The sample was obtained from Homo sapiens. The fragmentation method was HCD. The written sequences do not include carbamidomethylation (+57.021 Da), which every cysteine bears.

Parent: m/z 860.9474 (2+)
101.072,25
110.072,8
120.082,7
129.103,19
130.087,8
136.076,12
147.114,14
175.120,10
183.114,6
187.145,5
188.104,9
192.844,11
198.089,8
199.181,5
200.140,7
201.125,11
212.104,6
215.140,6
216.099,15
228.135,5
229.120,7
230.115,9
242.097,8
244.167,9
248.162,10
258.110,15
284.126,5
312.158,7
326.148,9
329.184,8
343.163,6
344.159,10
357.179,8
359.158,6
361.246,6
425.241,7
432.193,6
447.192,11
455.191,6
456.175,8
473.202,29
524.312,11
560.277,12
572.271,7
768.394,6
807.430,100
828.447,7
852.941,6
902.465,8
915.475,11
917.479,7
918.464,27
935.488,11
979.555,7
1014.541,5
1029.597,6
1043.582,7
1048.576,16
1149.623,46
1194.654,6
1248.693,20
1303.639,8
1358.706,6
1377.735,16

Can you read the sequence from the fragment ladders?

The neutral mass calculated from the precursor m/z 860.9474 and charge 2+ is 1719.880 Da.

y series (read from the C-terminus; start 19.018, water plus a proton):
y1 147.114: +128.096 = K
y2 248.162: +101.048 = T
y3 361.246: +113.084 = L/I
y4 524.312: +163.066 = Y
y ion 807.430: +283.118 = tentatively P + W, order unknown
y ion 935.488: +128.058 = Q
y ion 1048.576: +113.088 = L/I
y ion 1149.623: +101.047 = T
y ion 1248.693: +99.070 = V
y ion 1377.735: +129.042 = E
Spacing between the final y ion and MH+: 343.15 = a gap, not read here

Reading the b ions from the N-terminus, with a proton (1.007) as the start:
b2 216.099: +215.092 = tentatively N + T, or Q + S, order unknown
b3 344.159: +128.060 = Q
b4 473.202: +129.043 = E
b5 572.271: +99.069 = V

Putting the steps together: [gap 215.092]QEVTLQ[gap 283.118]YLTK. This is not a full sequence. L is written for L/I.

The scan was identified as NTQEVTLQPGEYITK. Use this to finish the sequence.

215.092 = NT (calculated 215.091)
283.118 = PGE (calculated 283.117)
Its calculated mass is 1719.868 Da, and the precursor gives 1719.880.

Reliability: 99%
Marked peaks:
immonium Q: 101.072
y1-H2O: 129.103
y1-NH3: 130.087
immonium Y: 136.076
y1: 147.114
int. VT-H2O: 183.114
int. TL-CO: 187.145
a2: 188.104
b2-H2O: 198.089
int. VT: 201.125
int. TQ-H2O: 212.104
int. TL: 215.140
b2: 216.099
int. EV: 229.120
int. TQ: 230.115
y2: 248.162
int. QE: 258.110
int. PGE: 284.126
b3-H2O: 326.148
b3: 344.159
int. QEV: 357.179
int. TQE: 359.158
y3: 361.246
int. PGEY: 447.192
b4-H2O: 455.191
b4-NH3: 456.175
b4: 473.202
y4: 524.312
int. PGEYI: 560.277
b5: 572.271
b7-H2O: 768.394
y7: 807.430
y8-H2O: 917.479
y8-NH3: 918.464
y8: 935.488
y9: 1048.576
y10: 1149.623
y11: 1248.693
y12: 1377.735